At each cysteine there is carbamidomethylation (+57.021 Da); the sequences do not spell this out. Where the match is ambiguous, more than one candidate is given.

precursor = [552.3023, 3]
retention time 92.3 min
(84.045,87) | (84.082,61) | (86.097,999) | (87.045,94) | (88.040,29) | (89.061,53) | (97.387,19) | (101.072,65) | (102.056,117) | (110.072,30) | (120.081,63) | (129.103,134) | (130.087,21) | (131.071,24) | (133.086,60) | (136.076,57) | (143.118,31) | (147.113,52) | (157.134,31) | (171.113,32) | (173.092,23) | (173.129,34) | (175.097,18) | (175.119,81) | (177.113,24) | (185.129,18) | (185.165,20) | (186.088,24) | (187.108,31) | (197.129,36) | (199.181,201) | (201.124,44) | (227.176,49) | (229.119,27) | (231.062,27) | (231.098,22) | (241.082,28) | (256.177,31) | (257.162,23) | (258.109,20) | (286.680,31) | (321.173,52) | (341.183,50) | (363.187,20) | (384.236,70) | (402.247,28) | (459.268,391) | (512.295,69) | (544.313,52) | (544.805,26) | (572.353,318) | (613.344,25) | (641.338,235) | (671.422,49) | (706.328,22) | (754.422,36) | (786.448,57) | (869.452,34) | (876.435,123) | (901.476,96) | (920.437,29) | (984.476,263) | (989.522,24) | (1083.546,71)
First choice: RVQQEIDDVIGQVR
Match confidence: almost certain, 99%
Modifications: none; Theoretical neutral mass: 1653.8798 Da; Matched intensity: 69%
Annotated peaks:
(84.045,87) imm. E-H2O | (84.082,61) ? | (86.097,999) imm. L/I | (87.045,94) ? | (88.040,29) imm. D | (89.061,53) ? | (97.387,19) ? | (101.072,65) imm. Q | (102.056,117) imm. E | (110.072,30) ? | (120.081,63) ? | (129.103,134) ? | (130.087,21) ? | (131.071,24) ? | (133.086,60) ? | (136.076,57) ? | (143.118,31) int IG-CO | (147.113,52) ? | (157.134,31) ? | (171.113,32) int IG | (173.092,23) ? | (173.129,34) ? | (175.097,18) ? | (175.119,81) y1 | (177.113,24) ? | (185.129,18) ? | (185.165,20) ? | (186.088,24) int GQ | (187.108,31) ? | (197.129,36) ? | (199.181,201) ? | (201.124,44) int ID-CO | (227.176,49) ? | (229.119,27) int ID | (231.062,27) int DD | (231.098,22) ? | (241.082,28) ? | (256.177,31) b2 | (257.162,23) y2-NH3 | (258.109,20) int QE | (286.680,31) y5(2+) | (321.173,52) b5(2+) | (341.183,50) ? | (363.187,20) ? | (384.236,70) b3 | (402.247,28) y3 | (459.268,391) y4 | (512.295,69) b4 | (544.313,52) ? | (544.805,26) ? | (572.353,318) y5 | (613.344,25) a5 | (641.338,235) b5 | (671.422,49) y6 | (706.328,22) ? | (754.422,36) b6 | (786.448,57) y7 | (869.452,34) b7 | (876.435,123) ? | (901.476,96) y8 | (920.437,29) ? | (984.476,263) b8 | (989.522,24) ? | (1083.546,71) b9

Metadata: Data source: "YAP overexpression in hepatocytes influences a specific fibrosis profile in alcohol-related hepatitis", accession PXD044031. Species sampled: Homo sapiens. The sample: material: liver tissue; extract: insoluble fraction (RIPA pellet re-extraction). The digest was prepared with trypsin. Mass spectrometer: Q Exactive Plus. Fragmentation method: HCD.